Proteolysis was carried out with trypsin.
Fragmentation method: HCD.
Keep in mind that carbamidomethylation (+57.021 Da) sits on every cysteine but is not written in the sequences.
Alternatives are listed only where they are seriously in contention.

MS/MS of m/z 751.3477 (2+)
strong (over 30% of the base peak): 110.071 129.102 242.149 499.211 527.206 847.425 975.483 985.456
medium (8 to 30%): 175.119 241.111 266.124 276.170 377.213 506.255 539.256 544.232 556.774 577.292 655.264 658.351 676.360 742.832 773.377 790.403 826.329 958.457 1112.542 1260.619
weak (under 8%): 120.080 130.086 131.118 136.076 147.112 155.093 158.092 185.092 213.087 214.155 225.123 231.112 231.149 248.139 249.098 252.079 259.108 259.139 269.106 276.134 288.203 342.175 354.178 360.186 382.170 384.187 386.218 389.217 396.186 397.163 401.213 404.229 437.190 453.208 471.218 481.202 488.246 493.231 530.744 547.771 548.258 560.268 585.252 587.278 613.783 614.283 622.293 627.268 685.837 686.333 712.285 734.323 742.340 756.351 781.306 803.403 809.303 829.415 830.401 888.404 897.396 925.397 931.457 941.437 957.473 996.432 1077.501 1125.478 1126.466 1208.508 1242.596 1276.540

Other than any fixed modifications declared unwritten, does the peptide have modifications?
Yes, record cyclisation to pyroglutamate on the N-terminus.

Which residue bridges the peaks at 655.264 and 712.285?
Subtraction gives 57.021, which matches the residue mass of glycine (G) (57.021).

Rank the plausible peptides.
{"[-17.0265]-QFMHQGNVAETTR": "99%"}

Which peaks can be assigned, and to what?
110.071	imm. H
120.080	imm. F
158.092	y1-17
175.119	y1
231.112	a2
241.111	int(MH-28)
259.108	b2
259.139	y2-17
266.124	int(HQ)
269.106	int(MH)
342.175	int(GNVA)
360.186	y3-17
377.213	y3
397.163	int(MHQ)
437.190	int(HQGN)
488.246	y9(2+)
499.211	a4
506.255	y4
527.206	b4
544.232	int(FMHQ)
547.771	y10-18(2+)
548.258	y10-17(2+)
556.774	y10(2+)
560.268	y5-17
577.292	y5
613.783	y11-17(2+)
614.283	y11-17(2+)+i
622.293	y11(2+)
627.268	a5
655.264	b5
658.351	y6-18
676.360	y6
712.285	b6
742.340	p-18(2+)
742.832	p-17(2+)
773.377	y7-17
790.403	y7
809.303	b7-17
826.329	b7
829.415	y8-18
830.401	y8-17
847.425	y8
897.396	a8
925.397	b8
957.473	y9-18
958.457	y9-17
975.483	y9
996.432	b9
1112.542	y10
1125.478	b10
1208.508	b11-18